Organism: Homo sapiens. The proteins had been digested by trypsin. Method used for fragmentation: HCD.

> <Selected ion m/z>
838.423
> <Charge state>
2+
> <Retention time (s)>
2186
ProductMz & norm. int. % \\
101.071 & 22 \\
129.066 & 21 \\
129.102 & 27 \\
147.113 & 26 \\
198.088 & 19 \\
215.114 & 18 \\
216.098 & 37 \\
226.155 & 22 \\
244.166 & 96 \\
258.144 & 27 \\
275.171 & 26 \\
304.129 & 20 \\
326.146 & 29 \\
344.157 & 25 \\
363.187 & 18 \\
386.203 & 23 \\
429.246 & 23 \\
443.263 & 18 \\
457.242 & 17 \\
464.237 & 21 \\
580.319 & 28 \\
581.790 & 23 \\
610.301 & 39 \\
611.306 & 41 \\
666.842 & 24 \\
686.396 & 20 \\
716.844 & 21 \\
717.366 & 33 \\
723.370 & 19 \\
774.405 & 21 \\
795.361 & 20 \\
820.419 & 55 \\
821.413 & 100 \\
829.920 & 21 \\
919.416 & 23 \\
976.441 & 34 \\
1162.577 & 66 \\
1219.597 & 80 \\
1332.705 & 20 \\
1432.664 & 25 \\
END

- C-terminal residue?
  K, lysine.

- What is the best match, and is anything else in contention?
    AGSQLGPGYQHHAQPK | high, 99%

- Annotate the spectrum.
  101.071 = a2 | 129.066 = b2 | 129.102 = y1-H2O | 147.113 = y1 | 198.088 = b3-H2O | 216.098 = b3 | 226.155 = y2-H2O | 244.166 = y2 | 326.146 = b4-H2O | 344.157 = b4 | 386.203 = int. GSQL | 429.246 = a5 | 443.263 = y4 | 457.242 = b5 | 580.319 = y5 | 581.790 = y10++ | 610.301 = y11++ | 611.306 = b7 | 666.842 = y12++ | 716.844 = b14++ | 1162.577 = y10 | 1219.597 = y11 | 1432.664 = b14

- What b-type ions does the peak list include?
  b2, b3, b4, b5, b7 and b14.

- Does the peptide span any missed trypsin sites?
  None.